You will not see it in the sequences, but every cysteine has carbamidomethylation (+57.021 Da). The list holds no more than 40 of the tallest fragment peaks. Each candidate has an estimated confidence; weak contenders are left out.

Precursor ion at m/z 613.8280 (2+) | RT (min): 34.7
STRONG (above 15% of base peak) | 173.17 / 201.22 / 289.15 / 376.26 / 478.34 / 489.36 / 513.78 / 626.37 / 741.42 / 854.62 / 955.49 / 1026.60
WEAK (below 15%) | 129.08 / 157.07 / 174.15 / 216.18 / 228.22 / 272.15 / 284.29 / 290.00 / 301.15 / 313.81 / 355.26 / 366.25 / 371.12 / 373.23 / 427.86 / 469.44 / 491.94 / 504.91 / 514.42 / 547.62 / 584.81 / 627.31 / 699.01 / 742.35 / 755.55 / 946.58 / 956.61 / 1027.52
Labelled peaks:
| m/z | ion |
|---|---|
| 289.15 | y3 |
| 376.26 | y4 |
| 489.36 | y5 |
| 626.37 | y6 |
| 313.81 | y6++ |
| 741.42 | y7 |
| 371.12 | y7++ |
| 854.62 | y8 |
| 427.86 | y8++ |
| 955.49 | y9 |
| 478.34 | y9++ |
| 1026.60 | y10 |
| 513.78 | y10++ |
| 201.22 | b2 |
| 373.23 | b4 |
| 157.07 | y1-H2O |
| 504.91 | y10-H2O++ |
| 355.26 | b4-H2O |
| 173.17 | a2 |
| 272.15 | b3 or y3-NH3 |
| 627.31 | y6 13C |
| 742.35 | y7 13C |
| 956.61 | y9 13C |
| 1027.52 | y10 13C |
What it could be:
1) SIATLDHLSGGR, probability 99%
Calculated monoisotopic mass: 1225.6415 Da
Precursor mass error: -0.0 ppm
Matched intensity: 82%
Bond coverage: 8 of 11
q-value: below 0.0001
Protein match: Luciferase-like domain-containing protein (MSMEG_5520, A0R3L9)
Position in protein: 100-111
Organism: Mycolicibacterium smegmatis
Order taken from the database: S1-I2, G10-R12

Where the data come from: Sample source (organism): Mycolicibacterium smegmatis. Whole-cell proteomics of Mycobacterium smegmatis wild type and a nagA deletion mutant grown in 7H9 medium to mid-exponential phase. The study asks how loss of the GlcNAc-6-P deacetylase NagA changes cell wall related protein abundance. Conditions of this sample: material: whole cells; medium: Middlebrook 7H9; time: mid-exponential phase (OD600 0.8); genotype: wild type. Enzyme: trypsin. MS/MS acquired on Orbitrap Fusion. Fragment m/z values are accurate only to about 0.5.